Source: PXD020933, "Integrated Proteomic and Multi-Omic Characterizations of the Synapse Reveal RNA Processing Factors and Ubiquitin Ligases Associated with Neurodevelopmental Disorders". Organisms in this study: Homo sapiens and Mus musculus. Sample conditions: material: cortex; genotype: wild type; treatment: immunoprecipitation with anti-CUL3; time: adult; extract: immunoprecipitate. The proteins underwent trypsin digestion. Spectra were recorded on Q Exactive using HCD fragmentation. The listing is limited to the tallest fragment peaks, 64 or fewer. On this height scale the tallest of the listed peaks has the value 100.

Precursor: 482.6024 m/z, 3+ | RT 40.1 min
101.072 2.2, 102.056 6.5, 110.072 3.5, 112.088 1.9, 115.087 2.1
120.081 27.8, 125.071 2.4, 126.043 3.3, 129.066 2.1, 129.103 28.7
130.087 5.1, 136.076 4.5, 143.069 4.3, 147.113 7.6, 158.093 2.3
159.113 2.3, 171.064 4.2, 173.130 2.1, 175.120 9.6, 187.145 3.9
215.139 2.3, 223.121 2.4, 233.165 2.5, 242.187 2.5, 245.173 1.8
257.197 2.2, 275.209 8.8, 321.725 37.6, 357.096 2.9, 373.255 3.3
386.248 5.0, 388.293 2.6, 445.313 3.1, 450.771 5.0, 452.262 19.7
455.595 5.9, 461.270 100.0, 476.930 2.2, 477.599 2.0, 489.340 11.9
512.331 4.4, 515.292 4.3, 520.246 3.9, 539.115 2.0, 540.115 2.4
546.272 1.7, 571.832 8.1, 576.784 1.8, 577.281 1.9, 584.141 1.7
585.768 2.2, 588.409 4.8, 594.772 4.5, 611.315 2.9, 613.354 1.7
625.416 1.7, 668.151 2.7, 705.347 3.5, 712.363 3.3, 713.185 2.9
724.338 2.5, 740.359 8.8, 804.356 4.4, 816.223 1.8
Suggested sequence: M(ox)RIEEEIRVVR, confident, 99%
Modifications: oxidation on M1
Elemental formula: C60H108N20O19S
Theoretical neutral mass: 1444.7820 Da
Error: +2.3 ppm
From protein: Plectin (Plec, Q9QXS1)
Residues: 1593-1603
Protein's organism: Mus musculus
Assignments:
y1 175.12
y3 373.26
y5 2+ 321.73
y6 2+ 386.25
y7 2+ 450.77
y8 2+ 515.29
y9 2+ 571.83
b4 546.27
b6 804.36
y1-NH3 158.09
y4-NH3 512.33
y5-NH3 625.42
b5-CH4SO 611.32
b6-CH4SO 740.36
p-CH4SO 3+ 461.27
p-NH3 3+ 476.93
E immonium 102.06
R-NH3 immonium 112.09